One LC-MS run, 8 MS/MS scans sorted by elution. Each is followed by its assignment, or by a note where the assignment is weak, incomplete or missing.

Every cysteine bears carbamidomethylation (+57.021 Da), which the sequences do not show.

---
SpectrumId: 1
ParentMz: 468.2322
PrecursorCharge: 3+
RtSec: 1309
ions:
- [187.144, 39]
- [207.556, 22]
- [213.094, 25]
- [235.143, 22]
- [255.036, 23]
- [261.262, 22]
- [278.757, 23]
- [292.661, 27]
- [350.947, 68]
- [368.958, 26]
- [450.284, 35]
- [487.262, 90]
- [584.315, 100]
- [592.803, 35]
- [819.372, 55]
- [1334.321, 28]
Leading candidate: DSFRGQQPPSQR
Confidence in the match: low
Peak annotations: 292.661 y5^2 | 487.262 y4 | 584.315 y5 | 819.372 b7

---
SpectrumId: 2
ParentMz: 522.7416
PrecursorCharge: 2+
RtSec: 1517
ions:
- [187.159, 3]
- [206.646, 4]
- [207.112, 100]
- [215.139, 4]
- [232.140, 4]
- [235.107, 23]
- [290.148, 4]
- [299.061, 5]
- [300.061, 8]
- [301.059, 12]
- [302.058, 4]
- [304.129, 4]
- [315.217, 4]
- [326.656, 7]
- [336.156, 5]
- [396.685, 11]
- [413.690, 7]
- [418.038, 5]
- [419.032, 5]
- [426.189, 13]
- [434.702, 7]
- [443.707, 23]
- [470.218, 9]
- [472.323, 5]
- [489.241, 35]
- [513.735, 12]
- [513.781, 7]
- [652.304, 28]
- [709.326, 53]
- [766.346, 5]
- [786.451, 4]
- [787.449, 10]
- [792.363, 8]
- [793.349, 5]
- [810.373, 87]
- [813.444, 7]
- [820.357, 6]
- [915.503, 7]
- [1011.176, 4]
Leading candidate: SFTGYGQER
Confidence in the match: high
Bonds covered: 4 of 8 | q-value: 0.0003 | From protein: Uncharacterized protein (CTHT_0064380, G0SEN5) | Residues whose order the peaks leave open: S1-F2, G6-R9
Peak annotations: 207.112 a2 | 235.107 b2 | 326.656 y5^2 | 336.156 b3 | 396.685 y7-H2O^2 | 470.218 y8-H2O^2 | 489.241 y4 | 513.735 precursor-H2O^2 | 652.304 y5 | 709.326 y6 | 792.363 y7-H2O | 793.349 y7-NH3 | 810.373 y7

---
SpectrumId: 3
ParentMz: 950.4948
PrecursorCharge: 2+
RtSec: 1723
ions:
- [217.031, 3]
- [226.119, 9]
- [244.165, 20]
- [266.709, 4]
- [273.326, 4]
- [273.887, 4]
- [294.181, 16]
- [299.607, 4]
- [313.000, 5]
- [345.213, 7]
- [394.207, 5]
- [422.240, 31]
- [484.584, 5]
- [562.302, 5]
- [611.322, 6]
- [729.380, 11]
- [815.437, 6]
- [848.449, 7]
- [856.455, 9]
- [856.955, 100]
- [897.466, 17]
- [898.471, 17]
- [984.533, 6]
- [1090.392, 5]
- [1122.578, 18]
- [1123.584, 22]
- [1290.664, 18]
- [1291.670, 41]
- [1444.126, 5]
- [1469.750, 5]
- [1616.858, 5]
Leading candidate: STPPVQPAPQPAPSAETPK
Confidence in the match: fairly high
Bonds covered: 7 of 18 | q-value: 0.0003 | From protein: Putative exocyst complex component sec3 protein (CTHT_0043330, G0S8T7) | Residues whose order the peaks leave open: S1-T2, P3-Q6, P7-A8, P9-Q10, P11-A12, P13-E16, P18-K19
Peak annotations: 244.165 y2 | 294.181 int PPV | 345.213 y3 | 394.207 int QPAP | 422.240 int PPVQ | 562.302 int PAPQPA | 729.380 y7 | 856.455 y17^2 | 897.466 y9 | 898.471 y18-NH3^2 | 1122.578 y11 | 1123.584 y11+i | 1290.664 y13

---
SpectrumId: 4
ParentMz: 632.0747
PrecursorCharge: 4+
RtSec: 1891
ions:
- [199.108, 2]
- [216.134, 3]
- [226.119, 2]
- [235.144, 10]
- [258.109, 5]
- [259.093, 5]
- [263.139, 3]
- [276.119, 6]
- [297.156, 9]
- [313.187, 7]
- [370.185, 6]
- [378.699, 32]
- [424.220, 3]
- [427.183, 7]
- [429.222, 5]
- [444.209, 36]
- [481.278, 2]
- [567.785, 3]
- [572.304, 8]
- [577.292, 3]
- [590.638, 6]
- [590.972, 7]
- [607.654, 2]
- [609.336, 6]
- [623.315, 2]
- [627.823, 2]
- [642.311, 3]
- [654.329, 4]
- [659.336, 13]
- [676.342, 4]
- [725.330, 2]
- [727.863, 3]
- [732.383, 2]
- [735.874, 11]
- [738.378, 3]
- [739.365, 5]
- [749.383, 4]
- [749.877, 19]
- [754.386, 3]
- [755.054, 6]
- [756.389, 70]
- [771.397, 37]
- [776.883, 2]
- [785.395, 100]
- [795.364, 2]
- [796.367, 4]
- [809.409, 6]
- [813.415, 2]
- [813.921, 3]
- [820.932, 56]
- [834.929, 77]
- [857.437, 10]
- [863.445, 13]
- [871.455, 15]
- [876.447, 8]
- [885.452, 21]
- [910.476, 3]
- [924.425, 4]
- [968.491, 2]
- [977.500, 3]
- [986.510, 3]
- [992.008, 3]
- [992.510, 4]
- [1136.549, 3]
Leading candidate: VYNSDRYVRPTFAVTPSKPAQE
Confidence in the match: high
Bonds covered: 12 of 21 | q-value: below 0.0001 | From protein: NADH dehydrogenase [ubiquinone] 1 alpha subcomplex subunit 13 (CTHT_0049240, G0SB83) | Residues whose order the peaks leave open: N3-R9, P10-T11, P19-A20, Q21-E22
Peak annotations: 199.108 int PT | 216.134 int SK | 235.144 a2 | 258.109 y2-H2O | 259.093 y2-NH3 | 263.139 b2 | 276.119 y2 | 297.156 int PAQ | 313.187 int PSK | 370.185 y7-NH3^2 | 378.699 y7^2 | 427.183 y4-NH3 | 429.222 y8^2 | 444.209 y4 | 481.278 int PSKPA | 572.304 y5 | 577.292 b9^2 | 590.638 b15^3 | 590.972 b15^3+i | 609.336 int PSKPAQ | 627.823 precursor-NH3^4 | 642.311 y6-NH3 | 659.336 y6 | 676.342 b11^2 | 738.378 y7-H2O | 739.365 y7-NH3 | 749.877 b12^2 | 755.054 y20^3 | 756.389 y7 | 776.883 b13-NH3^2 | 785.395 b13^2 | 809.409 y21^3 | 834.929 b14^2 | 857.437 y8 | 876.447 b15-H2O^2 | 885.452 b15^2 | 968.491 b17-H2O^2 | 977.500 b17^2 | 1136.549 b9-NH3

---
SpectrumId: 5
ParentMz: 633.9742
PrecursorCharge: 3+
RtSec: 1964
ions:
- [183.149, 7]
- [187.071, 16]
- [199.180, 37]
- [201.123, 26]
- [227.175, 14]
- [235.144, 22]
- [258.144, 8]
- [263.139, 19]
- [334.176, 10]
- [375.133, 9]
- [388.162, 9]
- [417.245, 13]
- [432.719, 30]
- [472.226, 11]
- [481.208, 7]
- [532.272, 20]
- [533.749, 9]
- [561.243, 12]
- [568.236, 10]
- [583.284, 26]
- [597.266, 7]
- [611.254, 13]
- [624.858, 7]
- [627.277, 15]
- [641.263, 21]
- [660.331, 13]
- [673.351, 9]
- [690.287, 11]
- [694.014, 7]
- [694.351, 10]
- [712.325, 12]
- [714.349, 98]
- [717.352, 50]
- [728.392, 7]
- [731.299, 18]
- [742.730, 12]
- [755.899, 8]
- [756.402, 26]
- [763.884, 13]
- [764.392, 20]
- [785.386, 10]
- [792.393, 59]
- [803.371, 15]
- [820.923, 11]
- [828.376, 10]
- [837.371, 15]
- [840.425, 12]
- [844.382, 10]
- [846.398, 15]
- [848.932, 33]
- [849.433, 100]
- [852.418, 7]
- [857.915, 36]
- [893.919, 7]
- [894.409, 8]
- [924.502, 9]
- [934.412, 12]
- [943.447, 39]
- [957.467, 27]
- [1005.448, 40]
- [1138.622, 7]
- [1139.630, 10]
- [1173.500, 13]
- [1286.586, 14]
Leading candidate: ILYSHLDDPEGQDIER
Confidence in the match: high
Bonds covered: 11 of 15 | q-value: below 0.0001 | From protein: Aconitate hydratase, mitochondrial (CTHT_0048840, G0SB45) | Residues whose order the peaks leave open: Y3-S4, I14-R16
Peak annotations: 199.180 a2 | 227.175 b2 | 388.162 int YSH | 417.245 y3 | 472.226 y8^2 | 532.272 y4 | 583.284 b10-H2O^2 | 660.331 y5 | 712.325 y12^2 | 717.352 y6 | 828.376 y7-H2O | 837.371 y14^2 | 846.398 y7 | 893.919 y15^2 | 943.447 y8 | 957.467 b8 | 1173.500 y10 | 1286.586 y11

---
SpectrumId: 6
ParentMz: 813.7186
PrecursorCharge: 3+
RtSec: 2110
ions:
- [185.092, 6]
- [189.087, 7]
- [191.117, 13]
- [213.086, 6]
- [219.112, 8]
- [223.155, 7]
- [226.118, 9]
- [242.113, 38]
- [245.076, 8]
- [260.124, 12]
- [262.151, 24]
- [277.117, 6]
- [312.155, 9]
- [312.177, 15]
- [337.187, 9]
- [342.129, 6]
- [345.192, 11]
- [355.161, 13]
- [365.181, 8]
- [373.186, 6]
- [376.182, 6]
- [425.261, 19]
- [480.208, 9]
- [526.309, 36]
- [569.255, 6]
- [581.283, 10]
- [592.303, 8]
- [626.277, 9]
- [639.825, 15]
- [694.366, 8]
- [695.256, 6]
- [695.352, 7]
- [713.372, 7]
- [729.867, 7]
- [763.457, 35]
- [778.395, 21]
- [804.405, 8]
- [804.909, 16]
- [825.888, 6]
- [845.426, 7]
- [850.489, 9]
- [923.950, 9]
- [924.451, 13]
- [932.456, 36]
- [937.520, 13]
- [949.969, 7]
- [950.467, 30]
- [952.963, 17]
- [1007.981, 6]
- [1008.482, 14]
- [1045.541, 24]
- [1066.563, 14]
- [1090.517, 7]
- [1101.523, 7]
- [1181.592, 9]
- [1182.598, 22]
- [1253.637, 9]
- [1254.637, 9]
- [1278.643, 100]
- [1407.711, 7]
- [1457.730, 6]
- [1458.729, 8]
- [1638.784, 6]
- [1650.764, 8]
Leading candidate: STAFEGPVDEQPDESSPQILHR
Confidence in the match: high
Bonds covered: 12 of 21 | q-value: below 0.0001 | From protein: Globin-sensor domain-containing protein (CTHT_0003760, G0RZQ1) | Residues whose order the peaks leave open: S1-T2, F4-G6, P7-V8, D9-Q11, P17-I19, H21-R22
Peak annotations: 189.087 b2 | 242.113 b3-H2O | 260.124 b3 | 312.155 int PVD | 312.177 y2 | 342.129 int PDE | 355.161 int EQP | 425.261 y3 | 569.255 int PVDEQ | 639.825 y11^2 | 763.457 y6 | 825.888 y14^2 | 850.489 y7 | 923.950 y16^2 | 924.451 y16^2+i | 937.520 y8 | 1007.981 y18-H2O^2 | 1008.482 y18-H2O^2+i | 1066.563 y9 | 1090.517 y19^2 | 1181.592 y10 | 1278.643 y11 | 1650.764 y14

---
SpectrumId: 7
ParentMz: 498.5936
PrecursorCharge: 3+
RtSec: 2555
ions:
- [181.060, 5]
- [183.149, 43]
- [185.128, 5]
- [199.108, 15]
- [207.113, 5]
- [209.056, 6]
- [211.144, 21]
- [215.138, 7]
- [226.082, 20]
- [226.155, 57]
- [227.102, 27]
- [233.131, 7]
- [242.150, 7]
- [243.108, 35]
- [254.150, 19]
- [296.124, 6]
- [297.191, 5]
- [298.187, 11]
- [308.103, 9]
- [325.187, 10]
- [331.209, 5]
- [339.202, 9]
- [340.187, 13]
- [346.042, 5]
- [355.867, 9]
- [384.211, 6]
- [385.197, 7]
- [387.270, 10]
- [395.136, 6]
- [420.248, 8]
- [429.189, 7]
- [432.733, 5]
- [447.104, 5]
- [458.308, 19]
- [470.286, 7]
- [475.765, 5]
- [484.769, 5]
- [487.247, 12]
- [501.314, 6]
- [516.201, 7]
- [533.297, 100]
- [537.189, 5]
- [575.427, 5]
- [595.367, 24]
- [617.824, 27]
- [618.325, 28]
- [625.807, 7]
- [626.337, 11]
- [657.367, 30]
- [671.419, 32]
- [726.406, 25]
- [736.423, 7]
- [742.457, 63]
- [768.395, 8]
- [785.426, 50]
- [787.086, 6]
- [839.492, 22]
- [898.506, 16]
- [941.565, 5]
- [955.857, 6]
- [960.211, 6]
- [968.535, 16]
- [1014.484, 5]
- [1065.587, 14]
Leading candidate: NQWPELMHALVR
Confidence in the match: high
Bonds covered: 8 of 11 | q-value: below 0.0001 | From protein: Importin-95 (CTHT_0012280, G0S143) | Residues whose order the peaks leave open: N1-Q2, L10-R12
Peak annotations: 226.082 b2-NH3 | 243.108 b2 | 298.187 y5^2 | 340.187 int PEL | 355.867 y9^3 | 387.270 y3 | 420.248 y7^2 | 429.189 b3 | 458.308 y4 | 475.765 y8-H2O^2 | 484.769 y8^2 | 533.297 y9^2 | 595.367 y5 | 617.824 y10-NH3^2 | 618.325 y10-NH3^2+i | 626.337 y10^2 | 726.406 y6 | 839.492 y7 | 968.535 y8 | 1065.587 y9

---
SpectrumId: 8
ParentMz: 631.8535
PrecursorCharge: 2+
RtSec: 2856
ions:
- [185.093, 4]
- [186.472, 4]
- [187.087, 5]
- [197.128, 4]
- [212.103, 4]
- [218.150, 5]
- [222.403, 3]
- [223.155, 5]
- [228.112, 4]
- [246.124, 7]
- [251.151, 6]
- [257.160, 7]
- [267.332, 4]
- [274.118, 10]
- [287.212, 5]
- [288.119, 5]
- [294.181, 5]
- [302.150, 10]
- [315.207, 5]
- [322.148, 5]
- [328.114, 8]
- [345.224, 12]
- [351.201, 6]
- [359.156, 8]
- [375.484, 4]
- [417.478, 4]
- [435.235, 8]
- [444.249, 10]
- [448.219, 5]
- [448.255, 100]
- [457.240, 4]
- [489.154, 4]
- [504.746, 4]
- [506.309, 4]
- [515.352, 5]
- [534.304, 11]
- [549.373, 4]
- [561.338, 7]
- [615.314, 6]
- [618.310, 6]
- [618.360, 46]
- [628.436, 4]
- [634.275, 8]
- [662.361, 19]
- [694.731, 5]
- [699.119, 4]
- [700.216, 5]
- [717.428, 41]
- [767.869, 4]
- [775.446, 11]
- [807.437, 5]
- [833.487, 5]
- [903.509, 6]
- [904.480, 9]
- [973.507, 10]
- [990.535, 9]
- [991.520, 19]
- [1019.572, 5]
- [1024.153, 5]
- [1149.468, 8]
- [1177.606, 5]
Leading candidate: AATDEFLLALAK
Confidence in the match: fairly high
Bonds covered: 5 of 11 | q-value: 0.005 | From protein: acetylornithine transaminase (CTHT_0015760, G0S227) | Residues whose order the peaks leave open: A1-T3, E5-F6, L8-L10, A11-K12
Peak annotations: 218.150 y2 | 359.156 b4 | 515.352 y5 | 628.436 y6 | 1019.572 y9

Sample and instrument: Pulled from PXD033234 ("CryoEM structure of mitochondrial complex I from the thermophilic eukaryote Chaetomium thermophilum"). Biological source: Thermochaetoides thermophila. Experimental condition: material: purified mitochondrial complex I. Peptides were generated by digestion with trypsin. MS/MS on Orbitrap Fusion Lumos, fragmentation by HCD.